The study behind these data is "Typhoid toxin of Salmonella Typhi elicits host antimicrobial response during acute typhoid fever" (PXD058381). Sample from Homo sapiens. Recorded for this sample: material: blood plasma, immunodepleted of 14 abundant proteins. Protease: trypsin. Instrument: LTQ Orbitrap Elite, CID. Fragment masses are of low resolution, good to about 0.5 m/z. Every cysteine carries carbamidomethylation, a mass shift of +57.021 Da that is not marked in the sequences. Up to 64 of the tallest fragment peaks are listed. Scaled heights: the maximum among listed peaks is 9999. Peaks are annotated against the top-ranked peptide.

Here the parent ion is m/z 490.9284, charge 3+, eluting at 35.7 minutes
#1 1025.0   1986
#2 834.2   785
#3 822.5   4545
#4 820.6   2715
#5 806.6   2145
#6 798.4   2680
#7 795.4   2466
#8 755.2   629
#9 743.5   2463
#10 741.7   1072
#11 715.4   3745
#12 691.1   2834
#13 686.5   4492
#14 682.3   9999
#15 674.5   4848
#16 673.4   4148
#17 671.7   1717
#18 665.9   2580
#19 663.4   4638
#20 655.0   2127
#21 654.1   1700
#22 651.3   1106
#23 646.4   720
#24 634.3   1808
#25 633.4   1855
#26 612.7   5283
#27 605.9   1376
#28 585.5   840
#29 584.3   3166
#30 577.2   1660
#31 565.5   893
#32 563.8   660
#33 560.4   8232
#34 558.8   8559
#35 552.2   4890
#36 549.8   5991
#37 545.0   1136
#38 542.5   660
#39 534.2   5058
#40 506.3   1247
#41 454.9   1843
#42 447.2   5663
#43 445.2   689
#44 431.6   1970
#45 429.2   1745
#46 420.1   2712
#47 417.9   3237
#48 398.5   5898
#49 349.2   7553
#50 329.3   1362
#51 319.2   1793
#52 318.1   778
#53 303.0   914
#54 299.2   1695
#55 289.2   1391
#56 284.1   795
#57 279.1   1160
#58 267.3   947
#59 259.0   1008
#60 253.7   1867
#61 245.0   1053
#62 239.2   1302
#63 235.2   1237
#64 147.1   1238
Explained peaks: {"y1 +K": 147.1, "y3 +GD": 319.2, "y4 +K": 447.2, "y5 +I": 560.4, "y6 +L": 673.4, "y7 +F": 820.6, "y11 3+": 420.1, "b5": 552.2, "b6 +V": 651.3, "b7 +F": 798.4, "y4-H2O": 429.2, "y5-H2O": 542.5, "b5-H2O": 534.2}
Peptide: [+27.9949]-QGHNSVFLIKGDK, probability 0.75
Precursor neutral mass: 1469.763 Da